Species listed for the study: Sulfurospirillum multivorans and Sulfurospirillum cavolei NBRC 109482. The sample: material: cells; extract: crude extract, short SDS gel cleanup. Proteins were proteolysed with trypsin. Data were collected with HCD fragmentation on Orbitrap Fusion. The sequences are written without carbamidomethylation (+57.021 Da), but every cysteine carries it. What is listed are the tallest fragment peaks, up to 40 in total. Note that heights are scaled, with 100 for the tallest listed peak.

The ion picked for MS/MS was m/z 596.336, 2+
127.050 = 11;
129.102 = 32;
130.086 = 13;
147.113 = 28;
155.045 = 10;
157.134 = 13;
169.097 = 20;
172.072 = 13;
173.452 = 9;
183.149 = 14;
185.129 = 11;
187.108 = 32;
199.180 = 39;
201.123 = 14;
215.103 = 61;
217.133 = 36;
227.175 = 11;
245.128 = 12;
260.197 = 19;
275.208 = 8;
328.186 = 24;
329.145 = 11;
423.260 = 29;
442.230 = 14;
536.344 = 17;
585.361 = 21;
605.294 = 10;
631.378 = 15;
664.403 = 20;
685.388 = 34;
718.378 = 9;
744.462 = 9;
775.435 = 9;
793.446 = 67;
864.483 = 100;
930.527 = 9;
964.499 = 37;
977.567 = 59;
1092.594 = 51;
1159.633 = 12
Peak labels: 147.113 (y1 +K) | 260.197 (y2 +L) | 423.260 (y3 +Y) | 536.344 (y4 +L) | 664.403 (y5 +Q) | 793.446 (y6 +E) | 864.483 (y7 +A) | 977.567 (y8 +L) | 1092.594 (y9 +D) | 215.103 (b2 +VD) | 328.186 (b3 +L) | 129.102 (y1-H2O) | 130.086 (y1-NH3) | 775.435 (y6-H2O) | 187.108 (a2) | 157.134 (LA-CO internal) | 185.129 (LA internal) | 329.145 (AEQ internal) | 442.230 (LAEQ internal)
Proposed sequence: VDLAEQLYLK
Match probability: 99%
Modifications: none | Monoisotopic mass: 1190.6547 Da | Explained intensity: 63% | Cleavages seen: 9 of 9 | From protein: Lactate utilization protein B (SMUL_1034, A0AA86DZC1) | Position in protein: 366-375 | Neutral mass: 1190.657 Da